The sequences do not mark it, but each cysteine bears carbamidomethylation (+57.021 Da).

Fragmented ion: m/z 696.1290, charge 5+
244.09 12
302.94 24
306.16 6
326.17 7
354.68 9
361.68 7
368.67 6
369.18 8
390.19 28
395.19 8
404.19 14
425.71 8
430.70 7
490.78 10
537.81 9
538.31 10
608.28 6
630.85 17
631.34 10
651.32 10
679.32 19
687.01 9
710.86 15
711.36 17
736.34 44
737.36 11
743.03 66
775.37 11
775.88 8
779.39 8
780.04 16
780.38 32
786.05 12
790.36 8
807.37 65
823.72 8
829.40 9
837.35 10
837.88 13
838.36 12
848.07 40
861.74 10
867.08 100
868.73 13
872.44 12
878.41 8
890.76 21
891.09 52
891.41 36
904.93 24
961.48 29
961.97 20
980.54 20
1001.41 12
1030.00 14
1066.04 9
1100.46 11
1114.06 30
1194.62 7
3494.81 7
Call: AQHGDGLGAAGGEEPAHICVECGEGFVQGAALRR
Probability: 90%
Close rivals: none
Modifications: only the fixed ones
Elemental formula: C144H226N48O49S2
Monoisotopic mass: 3475.6110 Da
Precursor error: -0.7 ppm
Bonds covered: 14 of 33
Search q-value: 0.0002
From protein: Zinc finger protein 787 (ZNF787, Q6DD87)
Protein's organism: Homo sapiens
Measured neutral mass: 3475.609 Da
Labelled peaks:
ion	m/z
internal GGE	244.09
internal PAH	306.16
b8++	368.67
b9-H2O++	395.19
b9++	404.19
b10-H2O++	430.70
y10++	537.81
y10++ M+1	538.31
y12++	630.85
a7+	651.32
b7+	679.32
y18+++	687.01
y13++	710.86
y13++ M+1	711.36
b8+	736.34
y20+++	743.03
y14++	775.37
a9+	779.39
y21+++	786.05
b9-NH3+	790.36
b9+	807.37
y23+++	848.07
y24+++	867.08
b10+	878.41
y25+++	890.76
y25+++ M+1	891.09
y16++	904.93
y17++	961.48
y18++	1030.00
b22-NH3++	1100.46
y20++	1114.06

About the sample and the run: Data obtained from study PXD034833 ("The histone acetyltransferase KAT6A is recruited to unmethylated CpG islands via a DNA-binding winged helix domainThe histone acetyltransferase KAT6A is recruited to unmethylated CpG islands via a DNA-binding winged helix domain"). Species sampled: Homo sapiens. Affinity purification–mass spectrometry to identify interaction partners of the histone acetyltransferase KAT6A. FLAG-HA-tagged wild-type KAT6A, a winged helix WH1 KQ-AA DNA-binding mutant and a FLAG-HA-GFP control were stably expressed in HEK293 cells and immunoprecipitated, in biological triplicates. Conditions of this sample: strain: HEK293; material: cells; extract: FLAG immunoprecipitation. The digesting enzyme was trypsin. Spectra were acquired by HCD fragmentation; the instrument was Q Exactive HF.